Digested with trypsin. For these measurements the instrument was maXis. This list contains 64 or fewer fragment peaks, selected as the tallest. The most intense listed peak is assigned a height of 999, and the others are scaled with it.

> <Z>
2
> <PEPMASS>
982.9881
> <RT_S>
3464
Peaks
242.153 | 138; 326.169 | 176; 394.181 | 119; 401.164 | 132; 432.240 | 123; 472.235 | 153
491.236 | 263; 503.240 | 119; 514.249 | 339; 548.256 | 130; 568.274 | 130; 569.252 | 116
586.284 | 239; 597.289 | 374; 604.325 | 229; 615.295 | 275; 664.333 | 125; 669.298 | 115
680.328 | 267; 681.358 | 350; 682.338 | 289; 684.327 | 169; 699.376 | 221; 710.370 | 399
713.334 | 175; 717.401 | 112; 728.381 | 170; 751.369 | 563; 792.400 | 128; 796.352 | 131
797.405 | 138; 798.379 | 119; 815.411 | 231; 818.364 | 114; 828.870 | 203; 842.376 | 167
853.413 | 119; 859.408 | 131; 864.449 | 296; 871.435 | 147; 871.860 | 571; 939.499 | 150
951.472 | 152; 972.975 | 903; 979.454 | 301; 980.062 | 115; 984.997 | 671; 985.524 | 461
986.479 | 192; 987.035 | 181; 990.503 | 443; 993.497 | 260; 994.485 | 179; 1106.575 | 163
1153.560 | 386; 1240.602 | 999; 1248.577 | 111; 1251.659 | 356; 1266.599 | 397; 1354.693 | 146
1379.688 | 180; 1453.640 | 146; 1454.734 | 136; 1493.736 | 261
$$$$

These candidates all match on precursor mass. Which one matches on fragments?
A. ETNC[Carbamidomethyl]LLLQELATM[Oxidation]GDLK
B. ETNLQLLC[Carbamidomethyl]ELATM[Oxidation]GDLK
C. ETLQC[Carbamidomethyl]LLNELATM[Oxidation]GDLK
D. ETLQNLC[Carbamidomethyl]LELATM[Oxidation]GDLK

Pick D, ETLQNLC[Carbamidomethyl]LELATM[Oxidation]GDLK.

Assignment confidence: near certain
Explained peaks: 326.169: b3-H2O, 432.240: y4, 472.235: b4, 568.274: b5-H2O, 569.252: b5-NH3, 586.284: b5, 680.328: y6, 681.358: b6-H2O, 682.338: b6-NH3, 699.376: b6, 751.369: y7, 842.376: b7-NH3, 859.408: b7, 864.449: y8, 993.497: y9, 1106.575: y10, 1248.577: y11-H2O, 1266.599: y11, 1379.688: y12, 1493.736: y13